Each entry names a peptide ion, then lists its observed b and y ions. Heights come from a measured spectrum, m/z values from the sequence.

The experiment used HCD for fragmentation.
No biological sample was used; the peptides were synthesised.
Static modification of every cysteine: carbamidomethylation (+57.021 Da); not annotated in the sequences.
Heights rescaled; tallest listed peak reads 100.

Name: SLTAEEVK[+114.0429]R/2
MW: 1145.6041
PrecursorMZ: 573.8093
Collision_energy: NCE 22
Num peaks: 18
175.119 11 y1
201.123 30 b2
302.171 21 b3
373.208 6 b4
387.709 3 y5++
417.257 14 y2
423.227 4 y6++
473.751 100 y7++
502.251 7 b5
516.325 16 y3
530.293 5 y8++
631.293 6 b6
645.368 29 y4
730.362 4 b7
774.410 45 y5
845.448 40 y6
946.495 53 y7
972.500 7 b8

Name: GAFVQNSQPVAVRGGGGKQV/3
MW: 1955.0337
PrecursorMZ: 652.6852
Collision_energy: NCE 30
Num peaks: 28
129.066 2 b2
246.145 10 y2
276.134 100 b3
374.240 1 y3
375.203 30 b4
379.717 3 y8++
429.251 3 y9++
464.770 11 y10++
503.261 5 b5
514.304 2 y11++
562.830 79 y12++
602.326 4 y7
617.304 2 b6
626.860 12 y13++
670.376 36 y14++
677.865 2 b13++
704.336 4 b7
727.397 66 y15++
758.427 7 y8
791.426 72 y16++
840.961 24 y17++
857.495 4 y9
914.495 3 y18++
928.532 10 y10
1027.601 4 y11
1124.653 44 y12
1252.712 2 y13
1339.744 2 y14

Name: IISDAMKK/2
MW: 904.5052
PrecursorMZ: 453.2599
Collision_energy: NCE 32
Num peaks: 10
147.113 3 y1
227.175 12 b2
275.208 15 y2
340.176 1 y6++
396.718 3 y7++
406.248 6 y3
477.285 18 y4
592.312 8 y5
679.344 100 y6
792.428 29 y7

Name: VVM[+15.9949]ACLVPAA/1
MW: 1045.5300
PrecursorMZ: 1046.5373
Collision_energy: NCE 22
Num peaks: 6
346.180 2 b3
417.217 2 b4
577.247 4 b5
690.331 39 b6
789.400 100 b7
957.490 3 b9

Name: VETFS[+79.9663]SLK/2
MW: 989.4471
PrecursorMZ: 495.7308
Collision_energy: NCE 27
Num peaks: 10
147.113 4 y1
229.118 77 b2
260.197 6 y2
330.166 9 b3
331.151 2 y5++
381.675 4 y6++
514.227 8 y4
661.296 16 y5
762.343 100 y6
891.386 18 y7

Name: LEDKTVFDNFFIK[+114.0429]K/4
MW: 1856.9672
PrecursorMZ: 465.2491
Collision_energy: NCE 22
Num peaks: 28
147.113 5 y1
243.134 18 b2
251.671 5 y3++
325.205 13 y4++
343.690 3 b6++
358.161 1 b3
389.251 46 y2
391.541 3 y8+++
398.739 6 y5++
455.761 3 y6++
474.737 7 b8++
486.256 2 b4
502.335 100 y3
513.274 5 y7++
531.759 50 b9++
539.287 9 y12+++
582.302 63 y13+++
586.809 13 y8++
587.304 10 b5
605.293 39 b10++
649.403 49 y4
678.827 5 b11++
686.372 8 b6
796.472 4 y5
833.440 3 b7
948.467 7 b8
1062.510 25 b9
1209.579 7 b10

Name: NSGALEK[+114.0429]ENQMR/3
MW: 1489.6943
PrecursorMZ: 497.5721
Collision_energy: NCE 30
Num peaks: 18
175.119 37 y1
202.082 47 b2
259.104 9 b3
306.159 42 y2
330.141 12 b4
434.218 41 y3
443.225 7 b5
460.224 41 y6++
524.746 33 y7++
548.261 91 y4
581.288 53 y8++
616.806 24 y9++
645.317 37 y10++
677.304 100 y5
688.833 28 y11++
919.441 49 y6
1048.484 32 y7
1161.568 5 y8

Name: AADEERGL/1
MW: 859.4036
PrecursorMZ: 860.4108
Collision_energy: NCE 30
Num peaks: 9
258.108 9 b3
345.224 35 y3
387.151 13 b4
474.267 74 y4
516.194 8 b5
603.310 100 y5
672.295 38 b6
718.337 8 y6
729.316 8 b7

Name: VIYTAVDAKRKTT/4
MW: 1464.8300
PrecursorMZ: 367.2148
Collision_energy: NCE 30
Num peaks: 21
120.066 9 y1
213.160 40 b2
221.113 6 y2
235.485 3 y6+++
317.206 6 y5++
349.208 4 y3
352.724 65 y6++
376.223 10 b3
410.238 100 y7++
459.772 63 y8++
477.271 11 b4
495.291 69 y9++
505.309 13 y4
545.814 61 y10++
548.308 1 b5
627.346 14 y11++
633.404 14 y5
704.441 23 y6
819.468 43 y7
918.537 10 y8
989.574 4 y9

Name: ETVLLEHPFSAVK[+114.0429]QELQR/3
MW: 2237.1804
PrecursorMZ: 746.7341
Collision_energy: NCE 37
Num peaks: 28
175.119 27 y1
231.098 23 b2
303.178 16 y2
330.166 14 b3
416.262 27 y3
443.250 4 b4
458.254 5 y6++
507.788 2 y7++
545.304 38 y4
556.334 2 b5
673.363 68 y5
685.377 2 b6
708.883 14 y11++
777.413 12 y12++
822.436 5 b7
841.934 2 y13++
898.476 12 y14++
915.501 53 y6
955.018 8 y15++
1004.552 4 y16++
1014.569 19 y7
1085.606 17 y8
1172.638 29 y9
1224.626 3 b11
1319.707 18 y10
1323.694 3 b12
1416.759 100 y11
1553.818 4 y12